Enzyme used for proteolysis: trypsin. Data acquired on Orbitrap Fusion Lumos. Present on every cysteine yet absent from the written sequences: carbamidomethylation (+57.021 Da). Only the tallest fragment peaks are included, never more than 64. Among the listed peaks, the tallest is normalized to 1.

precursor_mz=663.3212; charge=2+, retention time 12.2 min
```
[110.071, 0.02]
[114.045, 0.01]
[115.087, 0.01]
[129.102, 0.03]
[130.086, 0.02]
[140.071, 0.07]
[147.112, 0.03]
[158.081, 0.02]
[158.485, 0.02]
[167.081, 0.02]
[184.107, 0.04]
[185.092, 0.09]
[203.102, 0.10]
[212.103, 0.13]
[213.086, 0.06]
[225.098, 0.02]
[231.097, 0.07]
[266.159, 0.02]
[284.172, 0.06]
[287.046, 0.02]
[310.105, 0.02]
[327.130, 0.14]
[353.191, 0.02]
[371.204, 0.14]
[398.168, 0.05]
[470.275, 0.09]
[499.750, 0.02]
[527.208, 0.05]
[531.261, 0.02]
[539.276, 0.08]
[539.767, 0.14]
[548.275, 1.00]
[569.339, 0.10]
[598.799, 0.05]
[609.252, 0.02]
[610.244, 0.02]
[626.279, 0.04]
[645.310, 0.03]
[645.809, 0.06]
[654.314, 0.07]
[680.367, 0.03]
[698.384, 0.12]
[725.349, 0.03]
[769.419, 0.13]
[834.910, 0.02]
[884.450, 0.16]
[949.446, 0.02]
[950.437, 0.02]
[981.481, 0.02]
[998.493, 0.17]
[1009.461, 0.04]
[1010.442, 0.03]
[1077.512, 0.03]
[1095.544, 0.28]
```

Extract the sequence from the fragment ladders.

Converting the precursor at m/z 663.3212 (2+) to neutral mass gives 1324.628 Da.

y series (read from the C-terminus; start 19.018, water plus a proton):
y1 147.112: +128.094 = K
y2 284.172: +137.060 = H
y3 371.204: +87.032 = S
y4 470.275: +99.071 = V
y5 569.339: +99.064 = V
y6 698.384: +129.045 = E
y7 769.419: +71.035 = A
y8 884.450: +115.031 = D
y9 998.493: +114.043 = N
y10 1095.544: +97.051 = P
From the last y ion to the intact peptide (MH+): 230.09 = possibly E + T, or M + V

The steps fix {230.09}PNDAEVVSHK, where a mass stands for residues that they leave open.

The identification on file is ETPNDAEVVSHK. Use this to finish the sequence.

ET accounts for the 230.09 gap (calc. 230.090).
Calculated mass 1324.626 Da; observed 1324.628 Da.

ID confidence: 99%
Annotation:
110.071: H immonium
129.102: y1-H2O+
130.086: y1-NH3+
147.112: y1+
184.107: internal-PN-CO
203.102: a2+
212.103: internal-PN
213.086: b2-H2O+
225.098: internal-SH
231.097: b2+
266.159: y2-H2O+
284.172: y2+
327.130: internal-PND
353.191: y3-H2O+
371.204: y3+
398.168: internal-PNDA
470.275: y4+
499.750: y9++
527.208: internal-PNDAE
539.276: y10-H2O++
539.767: y10-NH3++
548.275: y10++
569.339: y5+
598.799: y11++
610.244: b6-H2O+
626.279: internal-PNDAEV
654.314: parent-H2O++
680.367: y6-H2O+
698.384: y6+
769.419: y7+
884.450: y8+
998.493: y9+
1095.544: y10+